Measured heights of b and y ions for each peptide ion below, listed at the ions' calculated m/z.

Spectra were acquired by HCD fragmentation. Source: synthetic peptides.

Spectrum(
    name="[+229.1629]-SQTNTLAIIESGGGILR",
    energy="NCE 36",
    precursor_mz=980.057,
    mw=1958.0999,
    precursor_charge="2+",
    ions=[(175.119, 749, "y1"), (317.202, 549, "b1"), (445.261, 400, "b2"), (546.308, 150, "b3"), (572.352, 100, "y6"), (659.383, 849, "y7"), (660.351, 300, "b4"), (707.407, 100, "y14^2"), (761.399, 350, "b5"), (788.426, 350, "y8"), (874.483, 549, "b6"), (901.510, 500, "y9"), (945.520, 999, "b7"), (1014.594, 350, "y10"), (1058.604, 549, "b8"), (1085.631, 450, "y11"), (1171.688, 250, "b9"), (1198.715, 150, "y12"), (1299.763, 150, "y13"), (1300.731, 300, "b10"), (1413.806, 350, "y14"), (1514.854, 300, "y15")]
)

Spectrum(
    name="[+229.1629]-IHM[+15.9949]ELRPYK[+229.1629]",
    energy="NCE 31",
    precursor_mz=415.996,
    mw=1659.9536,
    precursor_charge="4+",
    ions=[(240.660, 765, "b2^2"), (314.178, 94, "b3^2"), (318.700, 109, "y3^2"), (342.530, 31, "b6^3"), (343.254, 968, "b1"), (376.276, 343, "y1"), (378.699, 62, "b4^2"), (394.557, 31, "y7^3"), (396.750, 140, "y4^2"), (435.241, 78, "b5^2"), (440.243, 47, "y8^3"), (453.292, 812, "y5^2"), (480.313, 609, "b2"), (517.813, 999, "y6^2"), (539.339, 125, "y2"), (591.331, 312, "y7^2"), (636.392, 328, "y3"), (659.861, 16, "y8^2")]
)

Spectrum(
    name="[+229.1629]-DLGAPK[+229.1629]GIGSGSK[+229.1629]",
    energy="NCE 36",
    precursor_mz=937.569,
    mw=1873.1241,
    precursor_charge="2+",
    ions=[(345.197, 639, "b1"), (376.276, 340, "y1"), (458.281, 230, "b2"), (515.303, 400, "b3"), (520.329, 110, "y3"), (586.340, 619, "b4"), (607.361, 70, "y4"), (644.903, 779, "y9^2"), (664.383, 300, "y5"), (680.422, 150, "y10^2"), (708.932, 220, "y11^2"), (765.474, 999, "y12^2"), (777.467, 90, "y6"), (834.488, 300, "y7"), (1040.651, 140, "b6"), (1210.756, 130, "b8"), (1288.799, 559, "y9"), (1416.858, 120, "y11"), (1529.942, 100, "y12")]
)

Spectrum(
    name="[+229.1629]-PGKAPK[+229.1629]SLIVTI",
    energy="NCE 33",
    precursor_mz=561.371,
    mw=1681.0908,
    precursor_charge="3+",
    ions=[(132.102, 114, "y1"), (233.150, 544, "y2"), (256.673, 190, "b3^2"), (292.192, 316, "b4^2"), (332.218, 38, "y3"), (445.302, 51, "y4"), (512.339, 367, "b3"), (519.347, 215, "b6^2"), (562.863, 152, "b7^2"), (583.377, 392, "b4"), (619.405, 632, "b8^2"), (675.947, 999, "b9^2"), (725.482, 784, "b10^2"), (776.005, 164, "b11^2"), (1099.729, 38, "y8")]
)